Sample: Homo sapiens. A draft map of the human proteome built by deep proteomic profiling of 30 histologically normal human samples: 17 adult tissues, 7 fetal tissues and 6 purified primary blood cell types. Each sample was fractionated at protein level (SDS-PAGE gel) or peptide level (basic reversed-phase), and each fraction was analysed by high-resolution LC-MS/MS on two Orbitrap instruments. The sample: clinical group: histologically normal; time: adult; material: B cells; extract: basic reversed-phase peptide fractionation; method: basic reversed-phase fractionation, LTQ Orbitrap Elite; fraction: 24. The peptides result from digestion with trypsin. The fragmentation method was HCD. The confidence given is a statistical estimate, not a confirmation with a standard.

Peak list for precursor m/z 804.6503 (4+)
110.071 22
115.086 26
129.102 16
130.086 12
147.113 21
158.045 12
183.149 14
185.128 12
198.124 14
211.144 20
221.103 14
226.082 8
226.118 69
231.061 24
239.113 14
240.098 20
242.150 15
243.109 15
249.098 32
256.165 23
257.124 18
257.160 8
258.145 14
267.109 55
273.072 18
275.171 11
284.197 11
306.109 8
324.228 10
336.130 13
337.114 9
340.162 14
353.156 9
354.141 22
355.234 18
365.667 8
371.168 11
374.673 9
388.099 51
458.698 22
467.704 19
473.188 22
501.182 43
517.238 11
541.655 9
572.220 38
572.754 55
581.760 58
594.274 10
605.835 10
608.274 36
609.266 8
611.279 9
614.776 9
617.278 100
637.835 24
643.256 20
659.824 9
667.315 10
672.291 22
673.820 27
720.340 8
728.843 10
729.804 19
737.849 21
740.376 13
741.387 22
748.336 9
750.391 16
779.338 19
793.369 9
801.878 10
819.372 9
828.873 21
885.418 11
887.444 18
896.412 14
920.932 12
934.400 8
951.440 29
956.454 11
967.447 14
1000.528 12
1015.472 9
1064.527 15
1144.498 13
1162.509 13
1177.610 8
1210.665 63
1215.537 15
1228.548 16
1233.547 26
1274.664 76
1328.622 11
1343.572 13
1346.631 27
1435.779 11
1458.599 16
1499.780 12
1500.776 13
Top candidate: EHSSLGHADLDALQQNPQPLIFHM[+15.9949]EMLK
Estimated probability: 0.45
Runners-up: EHSSLGHADLDALQQNPQPLIFHMEM[+15.9949]LK (0.45)
The site of the modification is ambiguous.
Source protein: AH receptor-interacting protein (AIP, O00170)
Location: 129-156
Species: Homo sapiens
Peak labels for the leading candidate: 147.113 (y1); 667.315 (y5); 951.440 (y7); 1064.527 (y8); 1177.610 (y9); 1274.664 (y10); 637.835 (y10++); 1499.780 (y12); 750.391 (y12++); 267.109 (b2); 354.141 (b3); 611.279 (b6); 748.336 (b7); 374.673 (b7++); 819.372 (b8); 934.400 (b9); 467.704 (b9++); 1162.509 (b11); 581.760 (b11++); 1233.547 (b12); 617.278 (b12++); 1346.631 (b13); 673.820 (b13++); 737.849 (b14++); 801.878 (b15++); 129.102 (y1-H2O); 130.086 (y1-NH3); 740.376 (y6-CH4SO); 887.444 (y7-CH4SO); 1000.528 (y8-CH4SO); 1210.665 (y10-CH4SO); 605.835 (y10-CH4SO++); 1435.779 (y12-CH4SO); 741.387 (y12-H2O++); 249.098 (b2-H2O); 336.130 (b3-H2O); 365.667 (b7-H2O++); 458.698 (b9-H2O++); 1144.498 (b11-H2O); 572.754 (b11-H2O++); 1215.537 (b12-H2O); 608.274 (b12-H2O++); 1328.622 (b13-H2O); 728.843 (b14-H2O++); 793.369 (b15-NH3++); 239.113 (a2); 720.340 (a7); 183.149 (int PL-CO); 185.128 (int AL); 198.124 (int PQ-CO); 211.144 (int PL); 226.118 (int PQ); 242.150 (int LQ); 243.109 (int QN); 257.124 (int QQ); 258.145 (int SLG); 324.228 (int PLI); 340.162 (int QNP); 371.168 (int QQN); 110.071 (immonium H); 1500.776 (y12 M+1)